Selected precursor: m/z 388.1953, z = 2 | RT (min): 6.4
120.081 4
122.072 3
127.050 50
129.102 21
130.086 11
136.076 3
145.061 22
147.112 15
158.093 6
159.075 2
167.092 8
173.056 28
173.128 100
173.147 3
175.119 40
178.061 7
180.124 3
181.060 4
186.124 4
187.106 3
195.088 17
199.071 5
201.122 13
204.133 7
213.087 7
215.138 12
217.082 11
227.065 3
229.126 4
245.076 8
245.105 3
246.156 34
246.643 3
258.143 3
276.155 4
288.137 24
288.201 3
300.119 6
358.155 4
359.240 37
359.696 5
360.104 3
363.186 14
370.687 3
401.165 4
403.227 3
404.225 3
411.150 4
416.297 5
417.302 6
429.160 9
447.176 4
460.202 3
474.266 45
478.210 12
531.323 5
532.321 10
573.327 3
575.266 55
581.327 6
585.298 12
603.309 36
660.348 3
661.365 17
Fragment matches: {"y1": 147.112, "y2": 276.155, "y3": 363.186, "y4": 478.210, "y5": 575.266, "y5++": 288.137, "b2": 201.122, "y1-H2O": 129.102, "y1-NH3": 130.086, "y2-H2O": 258.143, "y4-H2O": 460.202, "a2": 173.128, "int(PDS)": 300.119, "int(PDSE)": 429.160}
Assignment: SLPDSEK (very likely)
Monoisotopic mass: 774.3759 Da
Intensity explained: 35%
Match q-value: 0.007
Precursor neutral mass: 774.376 Da
Order not shown by the fragments: S1-L2

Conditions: Material from Arabidopsis thaliana was analysed. The proteins had been digested by trypsin. Data were collected with HCD fragmentation on Orbitrap Exploris 480.